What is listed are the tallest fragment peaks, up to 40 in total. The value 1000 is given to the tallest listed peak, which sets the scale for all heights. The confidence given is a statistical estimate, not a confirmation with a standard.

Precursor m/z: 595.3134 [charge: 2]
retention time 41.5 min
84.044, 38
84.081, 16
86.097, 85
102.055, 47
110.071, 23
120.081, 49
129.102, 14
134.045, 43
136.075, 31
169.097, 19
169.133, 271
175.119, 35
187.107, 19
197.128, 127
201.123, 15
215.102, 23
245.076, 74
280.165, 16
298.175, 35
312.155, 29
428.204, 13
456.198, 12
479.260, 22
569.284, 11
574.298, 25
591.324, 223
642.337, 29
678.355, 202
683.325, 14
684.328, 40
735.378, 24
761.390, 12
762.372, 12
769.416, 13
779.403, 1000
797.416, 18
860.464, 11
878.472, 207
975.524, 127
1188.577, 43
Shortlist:
#1 VDPVTSPATFR, 0.99
Molecular formula: C53H84N14O17 | Monoisotopic mass: 1188.6139 Da | Intensity explained: 81% | Bonds covered: 6 of 10 | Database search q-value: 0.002 | Protein match: Lysosome-associated membrane glycoprotein 5 (G4VSF3) | Taxon: Schistosoma mansoni | Measured neutral mass: 1188.612 Da | Termini: one end was not made by the enzyme | Residues whose order the peaks leave open: V1-D2, P7-F10
Annotated peaks: 120.081 [immonium F] | 169.097 [internal PA] | 169.133 [internal PV-CO] | 175.119 [y1] | 187.107 [a2] | 197.128 [internal PV] | 201.123 [internal VT] | 215.102 [b2] | 280.165 [internal PVT-H2O] | 298.175 [internal PVT] | 312.155 [b3] | 479.260 [y9-H2O^2+] | 574.298 [y5-NH3] | 591.324 [y5] | 678.355 [y6] | 761.390 [y7-H2O] | 762.372 [y7-NH3] | 779.403 [y7] | 860.464 [y8-H2O] | 878.472 [y8] | 975.524 [y9]

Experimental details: Species sampled: Schistosoma mansoni. Recorded for this sample: material: esophageal fragment of adult worm; time: adult, 45 days after mouse infection. Digestion of the proteins employed trypsin. Acquisition instrument: Q Exactive HF.